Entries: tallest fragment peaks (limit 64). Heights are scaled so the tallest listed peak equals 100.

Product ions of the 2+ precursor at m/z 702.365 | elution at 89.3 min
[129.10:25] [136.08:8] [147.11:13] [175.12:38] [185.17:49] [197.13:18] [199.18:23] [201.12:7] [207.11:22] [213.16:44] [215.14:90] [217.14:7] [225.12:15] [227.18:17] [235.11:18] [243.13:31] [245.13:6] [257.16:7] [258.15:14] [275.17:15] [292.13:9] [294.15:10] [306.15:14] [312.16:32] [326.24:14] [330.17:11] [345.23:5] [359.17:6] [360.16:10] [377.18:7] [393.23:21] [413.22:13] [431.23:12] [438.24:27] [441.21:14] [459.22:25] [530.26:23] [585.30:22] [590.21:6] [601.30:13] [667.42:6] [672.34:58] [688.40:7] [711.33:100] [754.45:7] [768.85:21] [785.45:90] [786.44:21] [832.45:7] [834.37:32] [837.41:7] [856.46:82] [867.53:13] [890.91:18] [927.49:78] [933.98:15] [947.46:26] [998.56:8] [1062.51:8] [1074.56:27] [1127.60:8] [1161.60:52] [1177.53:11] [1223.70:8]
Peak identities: 147.11 [y1 +K] | 275.17 [y2 +Q] | 438.24 [y3 +Y] | 585.30 [y4 +F] | 672.34 [y5 +S] | 856.46 [y7 +AL] | 927.49 [y8 +A] | 1074.56 [y9 +F] | 1161.60 [y10 +S] | 243.13 [b2 +EL] | 330.17 [b3 +S] | 129.10 [y1-H2O] | 257.16 [y2-H2O] | 258.15 [y2-NH3] | 225.12 [b2-H2O] | 312.16 [b3-H2O] | 459.22 [b4-H2O] | 530.26 [b5-H2O] | 601.30 [b6-H2O] | 215.14 [a2] | 207.11 [int(SF-CO)] | 235.11 [int(SF)] | 292.13 [int(YQ)] | 306.15 [int(SFA)] | 377.18 [int(SFAA)] | 136.08 [imm. Y]
Candidate: ELSFAALSFYQK
Chance of being right: 0.99
Molecular formula: C67H98N14O19; Calculated monoisotopic mass: 1402.7133 Da; Intensity explained: 50%; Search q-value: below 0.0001; Observed mass: 1402.715 Da; Residues the ladder does not order: E1-L2, A6-L7
Probable second peptide in the scan: SLKPGALSIIENVPTIEGLR (3+, m/z 703.08): 175.12 [y1] | 201.12 [b2] | 345.23 [y3] | 667.42 [b7] | 688.40 [y6] | 754.45 [b8] | 867.53 [b9] | 998.56 [y9] | 1127.60 [y10] | 1223.70 [b12]

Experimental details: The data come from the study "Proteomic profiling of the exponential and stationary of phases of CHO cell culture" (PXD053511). Organism of origin: Cricetulus griseus. Protein digestion was performed with trypsin. Run on Orbitrap Eclipse, fragmented with HCD.